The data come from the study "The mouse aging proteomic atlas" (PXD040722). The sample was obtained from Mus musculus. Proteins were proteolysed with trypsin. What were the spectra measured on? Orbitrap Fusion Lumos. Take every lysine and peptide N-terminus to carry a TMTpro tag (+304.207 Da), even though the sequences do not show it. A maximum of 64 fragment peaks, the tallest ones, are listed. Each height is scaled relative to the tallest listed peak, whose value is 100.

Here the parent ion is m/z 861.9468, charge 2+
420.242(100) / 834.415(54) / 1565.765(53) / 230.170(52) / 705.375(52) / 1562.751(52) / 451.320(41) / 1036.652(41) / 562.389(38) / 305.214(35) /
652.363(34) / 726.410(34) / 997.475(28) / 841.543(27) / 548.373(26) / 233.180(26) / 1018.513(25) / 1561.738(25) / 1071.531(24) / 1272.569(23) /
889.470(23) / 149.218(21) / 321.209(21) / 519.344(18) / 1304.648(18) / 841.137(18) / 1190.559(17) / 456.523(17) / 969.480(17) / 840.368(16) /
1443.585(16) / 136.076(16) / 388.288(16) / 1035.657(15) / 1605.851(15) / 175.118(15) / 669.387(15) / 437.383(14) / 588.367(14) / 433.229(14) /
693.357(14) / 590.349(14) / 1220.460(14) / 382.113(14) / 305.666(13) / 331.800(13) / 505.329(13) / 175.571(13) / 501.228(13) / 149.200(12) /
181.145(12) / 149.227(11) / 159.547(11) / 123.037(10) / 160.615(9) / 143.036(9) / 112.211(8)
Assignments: 136.076 immonium Y; 305.214 whole tag; 420.242 b1; 451.320 y1; 505.329 a2; 590.349 b3; 652.363 y2-NH3; 669.387 y2; 705.375 b4; 726.410 y3; 834.415 b5; 889.470 y4; 969.480 a6; 997.475 b6; 1018.513 y5; 1190.559 y7; 1272.569 b8
Putative peptide: DLGDEYGW(+31.99)K
Assignment confidence: good
Mods: dioxidation on W8; Calculated monoisotopic mass: 1721.8758 Da; Explained intensity: 41%; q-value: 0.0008; Protein: Transmembrane 9 superfamily member 3 (Tm9sf3, Q9ET30); Protein positions: 265-273; Order not fixed by the main ion series: none